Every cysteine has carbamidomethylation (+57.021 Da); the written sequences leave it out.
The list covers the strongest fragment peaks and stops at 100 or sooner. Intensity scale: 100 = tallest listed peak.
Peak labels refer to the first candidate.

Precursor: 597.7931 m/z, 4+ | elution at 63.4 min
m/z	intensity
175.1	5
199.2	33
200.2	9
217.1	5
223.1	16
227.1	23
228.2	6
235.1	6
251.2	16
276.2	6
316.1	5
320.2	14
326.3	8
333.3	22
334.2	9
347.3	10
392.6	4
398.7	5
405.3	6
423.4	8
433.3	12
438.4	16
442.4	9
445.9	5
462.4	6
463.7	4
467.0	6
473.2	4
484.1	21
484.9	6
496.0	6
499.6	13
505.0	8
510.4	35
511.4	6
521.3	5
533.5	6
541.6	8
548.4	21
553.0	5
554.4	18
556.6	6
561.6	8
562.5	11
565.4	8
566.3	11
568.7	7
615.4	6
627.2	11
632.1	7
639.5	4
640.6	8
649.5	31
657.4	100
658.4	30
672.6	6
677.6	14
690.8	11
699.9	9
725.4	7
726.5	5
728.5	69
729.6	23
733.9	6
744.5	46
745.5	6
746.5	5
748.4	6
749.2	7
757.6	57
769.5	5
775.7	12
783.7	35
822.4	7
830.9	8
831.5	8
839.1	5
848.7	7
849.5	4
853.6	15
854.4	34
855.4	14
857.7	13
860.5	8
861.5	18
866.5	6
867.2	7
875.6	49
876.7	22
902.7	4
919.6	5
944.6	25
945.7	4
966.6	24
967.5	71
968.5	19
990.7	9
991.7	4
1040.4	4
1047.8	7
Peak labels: 423.4 = y3, 510.4 = y4, 657.4 = y5, 728.5 = y6, 875.6 = y7, 438.4 = y7 2+, 990.7 = y8, 442.4 = b4, 649.5 = b12 2+, 699.9 = b13 2+, 757.6 = b14 2+, 830.9 = b15 2+, 866.5 = b16 2+, 627.2 = b17 3+, 690.8 = y12 2+ or b13-H2O 2+, 511.4 = y4 M+1, 658.4 = y5 M+1, 729.6 = y6 M+1, 876.7 = y7 M+1, 991.7 = y8 M+1
Interpretation: ARVDDHTLTSSNTDFAFSLYK, 0.99
Mods: none
Formula: C105H158N28O36
Calculated mass: 2387.1394 Da
Precursor mass error: +1.6 ppm
Bonds covered: 8 of 20
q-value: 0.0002
Source protein: Serpin domain-containing protein (JEQ12_008022, A0A835ZPL0)
Protein positions: 33-53
Stretches of unproven order: A1-D4, D5-N12, L19-K21

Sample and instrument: The sample was taken from Ovis aries. Sample conditions: strain: Ile-de-France; material: granulosa cells from preovulatory follicles; fraction: gel band 1. Digested with trypsin. Instrument used: LTQ Orbitrap Velos. Fragment masses are of low resolution, good to about 0.5 m/z.